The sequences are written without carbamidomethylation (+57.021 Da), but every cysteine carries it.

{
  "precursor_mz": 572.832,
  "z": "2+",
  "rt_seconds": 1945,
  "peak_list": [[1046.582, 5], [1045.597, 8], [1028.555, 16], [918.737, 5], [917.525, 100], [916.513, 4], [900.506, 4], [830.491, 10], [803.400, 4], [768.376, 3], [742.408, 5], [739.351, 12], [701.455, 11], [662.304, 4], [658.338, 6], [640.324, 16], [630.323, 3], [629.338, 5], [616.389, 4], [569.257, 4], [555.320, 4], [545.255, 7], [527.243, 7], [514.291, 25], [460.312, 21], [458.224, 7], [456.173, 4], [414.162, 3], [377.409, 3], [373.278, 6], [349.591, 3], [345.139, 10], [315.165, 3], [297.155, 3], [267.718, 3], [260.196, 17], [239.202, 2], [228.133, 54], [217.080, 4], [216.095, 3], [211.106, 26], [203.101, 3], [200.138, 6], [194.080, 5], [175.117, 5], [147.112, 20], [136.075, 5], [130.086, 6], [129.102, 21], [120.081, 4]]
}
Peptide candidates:
1. VQSEQISIIK (99%)
PTMs: none; Chemical formula: C50H89N13O17; Monoisotopic mass: 1143.6499 Da; Explained intensity: 74%; Backbone bonds with an ion: 8 of 9; Protein: Probable glutaryl-CoA dehydrogenase, mitochondrial (F54D5.7, Q20772); Taxon: Caenorhabditis elegans; Order not shown by the fragments: Q5-I6
Peaks accounted for:
147.112: y1
260.196: y2
373.278: y3
460.312: y4
701.455: y6
830.491: y7
917.525: y8
1045.597: y9
228.133: b2
315.165: b3
129.102: y1-H2O
130.086: y1-NH3
900.506: y8-NH3
1028.555: y9-NH3
514.291: y9-H2O++
211.106: b2-NH3
297.155: b3-H2O
200.138: a2
216.095: internal-QS
217.080: internal-SE
345.139: internal-QSE
458.224: internal-SEQI

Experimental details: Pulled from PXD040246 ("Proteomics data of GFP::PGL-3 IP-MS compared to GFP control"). Organism: Caenorhabditis elegans. The sample: material: embryos; treatment: heat stress (26 °C); extract: GFP-Trap immunoprecipitation. The protease used was trypsin. Acquisition details: instrument Orbitrap Exploris 480, fragmentation HCD.